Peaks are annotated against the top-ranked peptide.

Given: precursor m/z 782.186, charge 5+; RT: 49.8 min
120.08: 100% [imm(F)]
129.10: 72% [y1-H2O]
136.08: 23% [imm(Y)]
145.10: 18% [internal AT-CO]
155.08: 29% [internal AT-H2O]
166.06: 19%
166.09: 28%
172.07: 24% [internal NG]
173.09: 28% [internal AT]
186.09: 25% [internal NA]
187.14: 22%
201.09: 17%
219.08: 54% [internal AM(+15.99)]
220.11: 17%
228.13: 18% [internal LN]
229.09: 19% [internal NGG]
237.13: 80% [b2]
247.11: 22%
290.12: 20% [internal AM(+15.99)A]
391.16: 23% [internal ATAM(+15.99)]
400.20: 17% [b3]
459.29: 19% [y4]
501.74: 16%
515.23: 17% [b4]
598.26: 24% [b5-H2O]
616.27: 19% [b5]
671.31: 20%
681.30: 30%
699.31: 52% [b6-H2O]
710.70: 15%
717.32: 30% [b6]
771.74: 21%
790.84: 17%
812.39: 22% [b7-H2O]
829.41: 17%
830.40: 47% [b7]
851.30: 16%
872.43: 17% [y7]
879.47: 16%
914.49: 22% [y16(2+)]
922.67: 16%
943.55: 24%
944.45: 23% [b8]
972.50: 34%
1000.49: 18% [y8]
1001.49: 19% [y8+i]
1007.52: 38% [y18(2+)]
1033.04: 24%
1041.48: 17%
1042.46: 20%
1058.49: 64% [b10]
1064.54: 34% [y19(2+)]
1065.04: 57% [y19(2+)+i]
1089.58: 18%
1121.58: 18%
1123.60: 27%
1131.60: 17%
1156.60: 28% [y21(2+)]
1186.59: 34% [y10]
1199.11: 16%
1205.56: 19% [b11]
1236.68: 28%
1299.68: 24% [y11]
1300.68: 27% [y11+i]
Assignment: VHYDTTLNGGFATAM(+15.99)ALNADATEKVISVQEM(+15.99)HAQIK (prob. 99%)
Calculated monoisotopic mass: 3905.8928 Da
Intensity explained: 68%
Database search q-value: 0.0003
Source protein: Carbamoyl phosphate synthase large chain (carB, P63737)
Protein positions: 1038-1073
Species: Escherichia coli

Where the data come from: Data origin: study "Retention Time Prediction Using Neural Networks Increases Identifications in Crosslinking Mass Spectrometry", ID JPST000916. The sample is from Escherichia coli. The enzyme used for digestion was trypsin. Instrument: Q Exactive.